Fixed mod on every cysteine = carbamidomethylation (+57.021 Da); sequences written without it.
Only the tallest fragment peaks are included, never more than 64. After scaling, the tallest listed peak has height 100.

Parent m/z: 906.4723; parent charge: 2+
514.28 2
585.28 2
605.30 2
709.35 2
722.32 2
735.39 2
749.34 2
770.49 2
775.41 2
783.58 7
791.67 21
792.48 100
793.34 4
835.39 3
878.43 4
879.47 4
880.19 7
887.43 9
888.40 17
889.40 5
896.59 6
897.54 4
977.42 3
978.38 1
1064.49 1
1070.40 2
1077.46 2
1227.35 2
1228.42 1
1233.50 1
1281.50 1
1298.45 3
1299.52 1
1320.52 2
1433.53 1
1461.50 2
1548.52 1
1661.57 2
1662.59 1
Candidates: {"IDTR[Label:13C(6)]NELESYAYSLK[Label:2H(4)]": 0.99}
Monoisotopic mass: 1810.9346 Da; Mass error: -2.5 ppm; Cleavages seen: 5 of 14; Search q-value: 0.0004; Organism: Homo sapiens
Identified fragments:
514.28 2 ?
585.28 2 ?
605.30 2 ?
709.35 2 ?
722.32 2 ?
735.39 2 ?
749.34 2 ?
770.49 2 ?
775.41 2 ?
783.58 7 ?
791.67 21 ?
792.48 100 y13++
793.34 4 ?
835.39 3 y7
878.43 4 ?
879.47 4 ?
880.19 7 ?
887.43 9 ?
888.40 17 ?
889.40 5 ?
896.59 6 ?
897.54 4 ?
977.42 3 b8
978.38 1 b8 13C
1064.49 1 ?
1070.40 2 ?
1077.46 2 y9
1227.35 2 ?
1228.42 1 ?
1233.50 1 ?
1281.50 1 ?
1298.45 3 b11
1299.52 1 b11 13C
1320.52 2 ?
1433.53 1 ?
1461.50 2 b12
1548.52 1 ?
1661.57 2 ?
1662.59 1 ?

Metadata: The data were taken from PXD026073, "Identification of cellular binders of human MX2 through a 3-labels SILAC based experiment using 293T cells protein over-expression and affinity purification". The sample originates from Homo sapiens. SILAC-labelled 293T cells transfected with tagged constructs; streptavidin affinity purification; pooled samples on SDS-PAGE, in-gel trypsin digestion; nanoLC C18 reversed phase, Orbitrap Velos Pro, data-dependent Top20 CID. Conditions of this sample: strain: 293T; material: cell lysate; extract: streptavidin affinity purification. Enzyme used for proteolysis: trypsin. MS/MS acquired on LTQ Orbitrap Velos. MS2 resolution: low (0.5 m/z tolerance).